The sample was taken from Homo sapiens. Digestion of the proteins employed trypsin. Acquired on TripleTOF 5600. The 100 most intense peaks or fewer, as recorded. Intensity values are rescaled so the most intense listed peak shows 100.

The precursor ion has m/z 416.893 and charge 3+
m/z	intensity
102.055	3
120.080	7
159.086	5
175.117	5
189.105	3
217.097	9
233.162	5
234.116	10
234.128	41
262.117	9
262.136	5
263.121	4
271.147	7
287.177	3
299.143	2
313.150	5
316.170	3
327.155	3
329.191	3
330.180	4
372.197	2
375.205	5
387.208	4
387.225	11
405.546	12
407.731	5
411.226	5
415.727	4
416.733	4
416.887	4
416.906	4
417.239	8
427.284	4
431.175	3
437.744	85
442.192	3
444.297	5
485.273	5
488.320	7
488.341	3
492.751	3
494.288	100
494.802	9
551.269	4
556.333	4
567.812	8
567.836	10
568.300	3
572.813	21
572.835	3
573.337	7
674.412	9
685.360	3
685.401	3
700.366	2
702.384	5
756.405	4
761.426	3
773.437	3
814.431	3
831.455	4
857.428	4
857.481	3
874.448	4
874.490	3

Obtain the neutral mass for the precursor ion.
Result 1247.657 Da; calc: (m/z − 1.00728) × 3.

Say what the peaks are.
m/z 102.06: imm. E
m/z 120.08: imm. F
m/z 175.12: y1+
m/z 234.13: a2+
m/z 262.12: b2+
m/z 263.12: b2+ 13C
m/z 287.18: y4++
m/z 375.21: b3+
m/z 411.23: prec-NH3+++
m/z 427.28: y3-NH3+
m/z 431.18: internal TAEE
m/z 437.74: y7++
m/z 444.30: y3+
m/z 485.27: y8-H2O++
m/z 494.29: y8++
m/z 567.81: y9++
m/z 573.34: y4+
m/z 685.36: y5-NH3+
m/z 702.38: y5+
m/z 756.41: y6-NH3+
m/z 773.44: y6+
m/z 874.49: y7+

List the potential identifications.
* NFITAEELRR - 0.99

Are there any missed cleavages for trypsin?
1 missed: after R9.

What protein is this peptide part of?
Alpha-actinin-4 (ACTN4, O43707), residues 860 to 869.

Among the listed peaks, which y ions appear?
y1, y3, y4, y5, y6, y7, y8 and y9.

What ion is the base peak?
The ion observed at m/z 494.288 is y8++. It represents the last 8 residues (ITAEELRR), charge 2+.